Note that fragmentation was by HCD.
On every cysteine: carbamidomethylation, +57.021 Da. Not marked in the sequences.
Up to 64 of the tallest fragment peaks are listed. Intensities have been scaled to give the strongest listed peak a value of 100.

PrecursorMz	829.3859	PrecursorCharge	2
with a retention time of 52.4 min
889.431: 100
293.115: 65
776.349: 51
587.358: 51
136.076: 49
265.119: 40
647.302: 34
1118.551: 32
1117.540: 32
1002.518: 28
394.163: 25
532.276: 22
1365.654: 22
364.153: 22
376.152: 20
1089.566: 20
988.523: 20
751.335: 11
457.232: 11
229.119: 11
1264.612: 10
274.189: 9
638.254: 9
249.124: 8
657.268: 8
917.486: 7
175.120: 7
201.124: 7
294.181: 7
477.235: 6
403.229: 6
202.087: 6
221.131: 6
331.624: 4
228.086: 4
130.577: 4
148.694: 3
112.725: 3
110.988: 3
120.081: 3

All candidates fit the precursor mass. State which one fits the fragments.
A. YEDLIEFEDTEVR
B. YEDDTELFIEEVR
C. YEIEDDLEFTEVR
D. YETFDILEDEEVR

Answer: D
How many b and y ions match? 5 for A, 6 for B, 5 for C and 13 for D.

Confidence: 0.99
Assigned peaks:
120.081	immonium F
136.076	immonium Y
175.120	y1
201.124	int DI-CO
221.131	int TF-CO
229.119	int DI
249.124	int TF
265.119	a2
274.189	y2
293.115	b2
364.153	int TFD
376.152	b3-H2O
394.163	b3
403.229	y3
477.235	int TFDI
532.276	y4
638.254	b5-H2O
647.302	y5
751.335	b6-H2O
776.349	y6
889.431	y7
1002.518	y8
1117.540	y9
1118.551	y9 isotope
1264.612	y10
1365.654	y11